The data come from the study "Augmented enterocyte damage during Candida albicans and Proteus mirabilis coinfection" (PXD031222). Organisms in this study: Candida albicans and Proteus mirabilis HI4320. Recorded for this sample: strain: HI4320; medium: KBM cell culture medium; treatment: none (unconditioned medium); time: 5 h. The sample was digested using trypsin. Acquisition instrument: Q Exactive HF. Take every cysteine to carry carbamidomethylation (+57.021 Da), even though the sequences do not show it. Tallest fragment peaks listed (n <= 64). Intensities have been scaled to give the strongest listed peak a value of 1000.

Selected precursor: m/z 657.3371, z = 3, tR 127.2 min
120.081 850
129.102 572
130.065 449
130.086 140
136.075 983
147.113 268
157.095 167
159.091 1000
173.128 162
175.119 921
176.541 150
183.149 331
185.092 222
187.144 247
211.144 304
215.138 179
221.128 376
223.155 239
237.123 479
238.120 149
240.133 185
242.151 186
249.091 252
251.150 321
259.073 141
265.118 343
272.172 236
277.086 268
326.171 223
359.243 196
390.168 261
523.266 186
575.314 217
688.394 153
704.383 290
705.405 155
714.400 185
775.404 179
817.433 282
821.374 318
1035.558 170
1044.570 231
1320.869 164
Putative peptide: M(ox)ELQITGHNIELTDALR
Confidence: very high
Modifications: oxidation on M1
Elemental formula: C83H140N24O29S
Precursor mass error: -2.2 ppm
Explained intensity: 24%
Bonds covered: 8 of 16
Source protein: Ribosome hibernation promoting factor (PMI3647, B4EXJ7)
Measured neutral mass: 1968.989 Da
Peaks accounted for: [(175.119, "y1+"), (249.091, "a2+"), (259.073, "b2-H2O+"), (277.086, "b2+"), (326.171, "b3-CH4SO+"), (359.243, "y3+"), (390.168, "b3+"), (575.314, "y5+"), (688.394, "y6+"), (817.433, "y7+"), (1044.570, "y9+")]